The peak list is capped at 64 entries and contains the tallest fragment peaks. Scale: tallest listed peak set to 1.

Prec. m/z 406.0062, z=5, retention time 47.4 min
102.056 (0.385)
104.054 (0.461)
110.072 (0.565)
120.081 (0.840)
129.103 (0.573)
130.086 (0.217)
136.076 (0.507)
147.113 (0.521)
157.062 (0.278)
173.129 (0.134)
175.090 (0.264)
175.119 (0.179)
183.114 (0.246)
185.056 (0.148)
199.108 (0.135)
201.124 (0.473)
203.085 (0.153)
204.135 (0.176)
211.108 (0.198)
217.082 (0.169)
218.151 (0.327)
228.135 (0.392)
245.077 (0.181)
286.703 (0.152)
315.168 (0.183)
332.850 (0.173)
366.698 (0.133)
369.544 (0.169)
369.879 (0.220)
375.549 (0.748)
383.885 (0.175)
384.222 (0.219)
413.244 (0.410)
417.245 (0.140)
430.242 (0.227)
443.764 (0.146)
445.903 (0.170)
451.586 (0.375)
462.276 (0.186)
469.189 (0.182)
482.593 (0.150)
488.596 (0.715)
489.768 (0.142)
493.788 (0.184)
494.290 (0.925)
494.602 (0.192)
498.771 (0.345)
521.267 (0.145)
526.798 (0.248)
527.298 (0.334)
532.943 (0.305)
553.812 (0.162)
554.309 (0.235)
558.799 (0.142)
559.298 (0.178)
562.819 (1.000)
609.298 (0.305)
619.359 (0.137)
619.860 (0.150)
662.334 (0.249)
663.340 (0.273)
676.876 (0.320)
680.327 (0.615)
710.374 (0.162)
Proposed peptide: LNSN(deam)DEDIHTANERRLK
Certainty: 95%
Chemical formula: C82H136N28O32
Calculated monoisotopic mass: 2024.9875 Da
Error: +3.5 ppm
Intensity explained: 43%
Cleavages seen: 11 of 16
Protein: Argininosuccinate lyase (ASL, P04424)
Organism: Homo sapiens
Observed mass: 2024.995 Da
Residues the ladder does not order: L1-N2, A11-E13, R14-L16
Fragment assignments:
102.056 (0.385) "imm E"
104.054 (0.461) "?"
110.072 (0.565) "imm H"
120.081 (0.840) "?"
129.103 (0.573) "y1-18"
130.086 (0.217) "y1-17"
136.076 (0.507) "?"
147.113 (0.521) "y1"
157.062 (0.278) "?"
173.129 (0.134) "?"
175.090 (0.264) "?"
175.119 (0.179) "?"
183.114 (0.246) "?"
185.056 (0.148) "?"
199.108 (0.135) "?"
201.124 (0.473) "?"
203.085 (0.153) "?"
204.135 (0.176) "?"
211.108 (0.198) "b2-17"
217.082 (0.169) "?"
218.151 (0.327) "?"
228.135 (0.392) "b2"
245.077 (0.181) "?"
286.703 (0.152) "y4^2"
315.168 (0.183) "b3"
332.850 (0.173) "?"
366.698 (0.133) "?"
369.544 (0.169) "?"
369.879 (0.220) "?"
375.549 (0.748) "y9^3"
383.885 (0.175) "?"
384.222 (0.219) "?"
413.244 (0.410) "y10^3"
417.245 (0.140) "?"
430.242 (0.227) "?"
443.764 (0.146) "y7^2"
445.903 (0.170) "?"
451.586 (0.375) "y11^3"
462.276 (0.186) "?"
469.189 (0.182) "?"
482.593 (0.150) "?"
488.596 (0.715) "?"
489.768 (0.142) "?"
493.788 (0.184) "?"
494.290 (0.925) "y8^2"
494.602 (0.192) "y12^3"
498.771 (0.345) "?"
521.267 (0.145) "?"
526.798 (0.248) "?"
527.298 (0.334) "?"
532.943 (0.305) "y13^3"
553.812 (0.162) "y9-18^2"
554.309 (0.235) "y9-17^2"
558.799 (0.142) "?"
559.298 (0.178) "?"
562.819 (1.000) "y9^2"
609.298 (0.305) "?"
619.359 (0.137) "y10^2"
619.860 (0.150) "y10^2 M+1"
662.334 (0.249) "?"
663.340 (0.273) "?"
676.876 (0.320) "y11^2"
680.327 (0.615) "?"
710.374 (0.162) "?"

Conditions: organism=Homo sapiens. Sample details: material: colorectal tissue, microdissected cells (FFPE); clinical group: adenoma. The sample was digested using trypsin. Fragmented using HCD.